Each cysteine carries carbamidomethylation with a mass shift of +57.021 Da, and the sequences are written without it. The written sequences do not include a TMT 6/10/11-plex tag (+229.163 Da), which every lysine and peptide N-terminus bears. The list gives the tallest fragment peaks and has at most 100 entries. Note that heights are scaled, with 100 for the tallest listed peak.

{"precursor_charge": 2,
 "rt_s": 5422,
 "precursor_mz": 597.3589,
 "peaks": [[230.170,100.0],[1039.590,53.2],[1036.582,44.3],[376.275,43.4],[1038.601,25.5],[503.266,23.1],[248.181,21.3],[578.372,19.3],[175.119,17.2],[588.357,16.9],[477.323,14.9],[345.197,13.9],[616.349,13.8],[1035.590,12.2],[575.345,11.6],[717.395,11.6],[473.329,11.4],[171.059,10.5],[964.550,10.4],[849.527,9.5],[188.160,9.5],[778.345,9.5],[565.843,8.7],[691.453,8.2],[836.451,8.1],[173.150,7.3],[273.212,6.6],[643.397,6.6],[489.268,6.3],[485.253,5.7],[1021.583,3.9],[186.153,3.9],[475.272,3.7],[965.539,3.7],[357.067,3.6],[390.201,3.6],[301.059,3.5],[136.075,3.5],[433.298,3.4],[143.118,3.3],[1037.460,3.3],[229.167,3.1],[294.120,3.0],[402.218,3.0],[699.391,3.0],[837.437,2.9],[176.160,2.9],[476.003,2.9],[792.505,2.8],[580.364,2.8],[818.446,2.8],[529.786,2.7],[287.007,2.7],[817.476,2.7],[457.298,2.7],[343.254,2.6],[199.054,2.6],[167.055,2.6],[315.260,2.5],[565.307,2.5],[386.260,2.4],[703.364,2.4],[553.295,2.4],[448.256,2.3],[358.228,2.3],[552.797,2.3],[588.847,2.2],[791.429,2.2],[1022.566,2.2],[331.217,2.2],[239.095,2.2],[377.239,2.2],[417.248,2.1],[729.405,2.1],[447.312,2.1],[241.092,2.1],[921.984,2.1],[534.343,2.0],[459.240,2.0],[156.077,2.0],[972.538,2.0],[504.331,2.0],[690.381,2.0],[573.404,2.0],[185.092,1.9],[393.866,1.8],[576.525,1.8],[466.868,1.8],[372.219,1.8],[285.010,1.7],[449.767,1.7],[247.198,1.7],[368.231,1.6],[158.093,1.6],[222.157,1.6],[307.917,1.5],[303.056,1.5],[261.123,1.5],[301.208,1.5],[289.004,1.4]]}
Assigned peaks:
- 376.28: y1
- 477.32: y2
- 578.37: y3
- 691.45: y4
- 792.51: y5
- 849.53: y6
- 345.20: b1
- 402.22: b2
- 503.27: b3
- 616.35: b4
- 717.40: b5
- 818.45: b6
- 485.25: b3-H2O
- 699.39: b5-H2O
- 475.27: a3
- 588.36: p-H2O²⁺
- 588.85: p-NH3²⁺
- 230.17: cleaved tag
Interpretation: DGTITTK
Reliability: confident, 99%
Next best: none
Mods: only the fixed ones | Formula: C46[13C]8H94N10[15N]2O17 | Intensity explained: 41% | Cleavages seen: 6 of 6 | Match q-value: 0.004 | From protein: Calmodulin-1 (CALM1, P0DP23) | Taxon: Homo sapiens | Observed mass: 1192.703 Da | Termini: one end was not made by the enzyme | Order not shown by the fragments: none

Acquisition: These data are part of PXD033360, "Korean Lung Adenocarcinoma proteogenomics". The sample was prepared from Homo sapiens. Recorded for this sample: material: lung tissue; clinical group: never-smoker lung adenocarcinoma without EGFR or ALK alteration; extract: tryptic peptides, high-pH reversed-phase fraction, global proteome; fraction: 10. The protease here was trypsin. Instrument: Q Exactive, HCD.